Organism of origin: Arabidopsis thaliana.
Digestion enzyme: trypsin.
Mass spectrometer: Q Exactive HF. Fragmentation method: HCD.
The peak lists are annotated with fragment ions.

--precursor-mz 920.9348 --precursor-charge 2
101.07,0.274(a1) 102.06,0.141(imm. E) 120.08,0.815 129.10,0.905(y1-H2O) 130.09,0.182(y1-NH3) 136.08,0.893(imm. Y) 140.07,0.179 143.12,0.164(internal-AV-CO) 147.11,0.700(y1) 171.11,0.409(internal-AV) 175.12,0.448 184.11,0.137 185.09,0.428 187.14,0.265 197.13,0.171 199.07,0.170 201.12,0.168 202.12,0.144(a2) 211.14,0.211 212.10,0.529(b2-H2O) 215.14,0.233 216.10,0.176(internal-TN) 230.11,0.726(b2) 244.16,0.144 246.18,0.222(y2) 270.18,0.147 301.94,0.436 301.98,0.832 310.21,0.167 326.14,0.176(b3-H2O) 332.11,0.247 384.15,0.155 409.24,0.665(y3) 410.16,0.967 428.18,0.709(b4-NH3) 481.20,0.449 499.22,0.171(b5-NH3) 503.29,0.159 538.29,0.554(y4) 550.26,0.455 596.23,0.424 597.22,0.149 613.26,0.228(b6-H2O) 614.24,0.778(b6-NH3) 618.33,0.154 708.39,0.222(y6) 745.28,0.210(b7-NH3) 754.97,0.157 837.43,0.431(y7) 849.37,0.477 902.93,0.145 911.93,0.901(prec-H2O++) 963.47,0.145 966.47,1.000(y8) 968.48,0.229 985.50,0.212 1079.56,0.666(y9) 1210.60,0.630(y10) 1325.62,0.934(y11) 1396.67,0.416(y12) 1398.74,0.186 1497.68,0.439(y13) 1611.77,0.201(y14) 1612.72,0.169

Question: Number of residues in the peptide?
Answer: It has 16 residues.

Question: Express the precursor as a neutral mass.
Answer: M = (m/z − 1.00728) × 2 = 1839.855 Da.

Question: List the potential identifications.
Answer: QTNTADMLEEAVEYVK
Confidence: near certain

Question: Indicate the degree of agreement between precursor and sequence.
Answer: The mass error is -0.5 ppm, as the calculated m/z is 920.9353.

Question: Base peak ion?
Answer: The m/z 966.47 peak is y8, meaning the last 8 residues (EEAVEYVK), charge 1+.

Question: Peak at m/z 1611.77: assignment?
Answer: m/z 1611.77 is due to y14, that is, the last 14 residues (NTADMLEEAVEYVK), charge 1+.